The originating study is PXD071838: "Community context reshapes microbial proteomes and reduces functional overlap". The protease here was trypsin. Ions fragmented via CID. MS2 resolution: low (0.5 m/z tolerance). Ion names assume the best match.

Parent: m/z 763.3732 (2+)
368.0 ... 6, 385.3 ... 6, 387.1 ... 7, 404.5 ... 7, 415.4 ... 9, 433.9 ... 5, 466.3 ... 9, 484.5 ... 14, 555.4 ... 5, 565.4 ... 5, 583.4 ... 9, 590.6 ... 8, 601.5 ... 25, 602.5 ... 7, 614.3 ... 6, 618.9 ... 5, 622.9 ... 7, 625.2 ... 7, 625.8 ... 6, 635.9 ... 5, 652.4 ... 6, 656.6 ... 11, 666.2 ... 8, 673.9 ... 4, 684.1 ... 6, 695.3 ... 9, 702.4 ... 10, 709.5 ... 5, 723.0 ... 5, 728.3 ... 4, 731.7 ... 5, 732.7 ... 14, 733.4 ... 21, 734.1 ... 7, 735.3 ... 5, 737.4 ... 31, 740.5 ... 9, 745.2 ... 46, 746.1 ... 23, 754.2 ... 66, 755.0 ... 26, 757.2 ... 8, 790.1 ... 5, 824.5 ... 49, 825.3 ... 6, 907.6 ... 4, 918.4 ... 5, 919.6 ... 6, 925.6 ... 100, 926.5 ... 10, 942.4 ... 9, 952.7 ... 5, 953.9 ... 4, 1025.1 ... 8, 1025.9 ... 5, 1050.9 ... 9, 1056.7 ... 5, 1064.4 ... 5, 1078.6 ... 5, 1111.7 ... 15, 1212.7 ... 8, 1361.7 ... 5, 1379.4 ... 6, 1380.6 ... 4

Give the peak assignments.
415.4 = b4, 484.5 = b5-H2O, 583.4 = b6-H2O, 590.6 = y5, 601.5 = b6, 602.5 = b6 M+1, 656.6 = y12++, 702.4 = b7, 737.4 = y6, 754.2 = precursor-H2O++, 824.5 = y7, 825.3 = y7 M+1, 907.6 = y8-H2O, 925.6 = y8, 926.5 = y8 M+1, 1111.7 = y10, 1212.7 = y11, 1361.7 = b13-H2O

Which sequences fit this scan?
* VDVTSVTSFDEAQK: confident, 99%

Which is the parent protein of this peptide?
DNA polymerase I (polA, A0A1M5SWL2, Butyrivibrio fibrisolvens), residues 371 to 384.